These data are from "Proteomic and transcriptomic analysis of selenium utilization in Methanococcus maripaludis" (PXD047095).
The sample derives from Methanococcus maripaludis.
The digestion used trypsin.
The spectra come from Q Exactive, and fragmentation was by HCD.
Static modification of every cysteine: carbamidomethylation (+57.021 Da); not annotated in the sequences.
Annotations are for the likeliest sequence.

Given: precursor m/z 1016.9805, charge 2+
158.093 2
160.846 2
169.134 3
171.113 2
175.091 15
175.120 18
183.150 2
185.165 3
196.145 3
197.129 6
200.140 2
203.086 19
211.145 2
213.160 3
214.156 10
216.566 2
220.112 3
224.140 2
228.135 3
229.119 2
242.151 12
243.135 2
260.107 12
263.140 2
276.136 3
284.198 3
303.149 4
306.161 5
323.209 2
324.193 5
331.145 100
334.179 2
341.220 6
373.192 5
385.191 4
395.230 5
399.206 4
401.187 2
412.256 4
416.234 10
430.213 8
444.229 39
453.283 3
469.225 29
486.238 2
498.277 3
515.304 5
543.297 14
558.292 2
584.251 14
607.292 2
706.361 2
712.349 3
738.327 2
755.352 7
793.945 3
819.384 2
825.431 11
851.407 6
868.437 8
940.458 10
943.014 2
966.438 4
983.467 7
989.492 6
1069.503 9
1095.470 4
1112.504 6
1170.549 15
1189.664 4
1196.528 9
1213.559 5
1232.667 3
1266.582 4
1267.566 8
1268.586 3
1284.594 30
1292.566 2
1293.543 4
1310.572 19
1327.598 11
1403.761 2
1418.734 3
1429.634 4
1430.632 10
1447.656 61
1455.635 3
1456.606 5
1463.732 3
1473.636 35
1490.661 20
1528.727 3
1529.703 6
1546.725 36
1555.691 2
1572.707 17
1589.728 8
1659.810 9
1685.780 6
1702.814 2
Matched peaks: y1-NH3 at 158.093, a2 at 175.091, y1 at 175.120, internal IV-CO at 185.165, b2 at 203.086, internal IV at 213.160, internal QI-CO at 214.156, internal DL at 229.119, internal QI at 242.151, internal MQ at 260.107, internal VY at 263.140, a3 at 303.149, y2 at 306.161, b3 at 331.145, internal QIV at 341.220, internal MQI at 373.192, a4 at 416.234, b4 at 444.229, y3 at 469.225, a5 at 515.304, b5 at 543.297, y4 at 584.251, b6 at 706.361, y5-NH3 at 738.327, y5 at 755.352, y6-NH3 at 851.407, y6 at 868.437, y7-NH3 at 966.438, y7 at 983.467, y8 at 1112.504, y9-NH3 at 1196.528, y9 at 1213.559, y10-NH3 at 1310.572, y10 at 1327.598, y11-NH3 at 1473.636, y11 at 1490.661, b13-H2O at 1546.725, y12-NH3 at 1572.707, y12 at 1589.728, y13-NH3 at 1685.780, y13 at 1702.814
Assignment: AMQIVYNTEDLK(+43.01)DYMR, probability 0.90
Modified residues: carbamylation on K12 | Formula: C87H137N23O29S2 | Calculated mass: 2031.9394 Da | Precursor mass error: +3.5 ppm | Share of listed intensity explained: 62% | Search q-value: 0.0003 | Protein: Carbamoyl phosphate synthase large chain (carB, A0A2L1CCX7) | Neutral mass: 2031.946 Da | Order not fixed by the main ion series: A1-M2